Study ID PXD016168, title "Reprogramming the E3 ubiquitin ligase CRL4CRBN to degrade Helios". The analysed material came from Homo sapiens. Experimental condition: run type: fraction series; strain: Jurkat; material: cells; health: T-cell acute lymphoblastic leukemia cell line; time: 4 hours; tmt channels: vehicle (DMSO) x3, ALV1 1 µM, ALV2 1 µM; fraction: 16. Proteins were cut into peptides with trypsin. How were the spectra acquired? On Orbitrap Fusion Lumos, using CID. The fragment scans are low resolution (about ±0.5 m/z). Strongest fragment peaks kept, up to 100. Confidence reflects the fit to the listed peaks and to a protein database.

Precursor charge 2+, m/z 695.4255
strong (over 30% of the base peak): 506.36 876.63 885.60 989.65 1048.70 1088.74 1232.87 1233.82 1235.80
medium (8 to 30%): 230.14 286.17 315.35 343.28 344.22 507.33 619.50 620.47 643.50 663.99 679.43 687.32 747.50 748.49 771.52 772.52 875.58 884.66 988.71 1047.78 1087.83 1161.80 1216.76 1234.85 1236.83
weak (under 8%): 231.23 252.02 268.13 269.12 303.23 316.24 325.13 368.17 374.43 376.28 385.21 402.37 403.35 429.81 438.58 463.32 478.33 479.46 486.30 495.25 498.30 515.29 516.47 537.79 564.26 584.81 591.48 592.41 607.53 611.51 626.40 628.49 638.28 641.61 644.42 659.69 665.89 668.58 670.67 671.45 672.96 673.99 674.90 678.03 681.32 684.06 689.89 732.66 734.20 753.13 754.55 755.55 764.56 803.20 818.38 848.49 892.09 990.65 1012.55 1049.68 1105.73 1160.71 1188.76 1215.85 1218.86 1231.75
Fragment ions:
303.23,y2 +QR
402.37,y3 +V
643.50,y5 +QI
771.52,y6 +Q
884.66,y7 +I
1047.78,y8 +Y
343.28,b1 +[TMT6plex]-L
506.36,b2 +Y
619.50,b3 +I
747.50,b4 +Q
875.58,b5 +Q
988.71,b6 +I
1087.83,b7 +V
1215.85,b8 +Q
286.17,y2-NH3
385.21,y3-NH3
626.40,y5-NH3
754.55,y6-NH3
315.35,a1
478.33,a2
591.48,a3
403.35,y3 isotope
Candidate peptides: {"[TMT6plex]-LYIQQIVQR": "confident, 99%"}
Modifications: a TMT 6/10/11-plex tag on the N-terminus
Elemental formula: C61[13C]4H109N16[15N]O16
Calculated monoisotopic mass: 1388.8343 Da
Error: +1.6 ppm
Share of listed intensity explained: 26%
From protein: E3 ubiquitin-protein ligase RNF213 (RNF213, Q63HN8)
Taxon: Homo sapiens
Order not shown by the fragments: none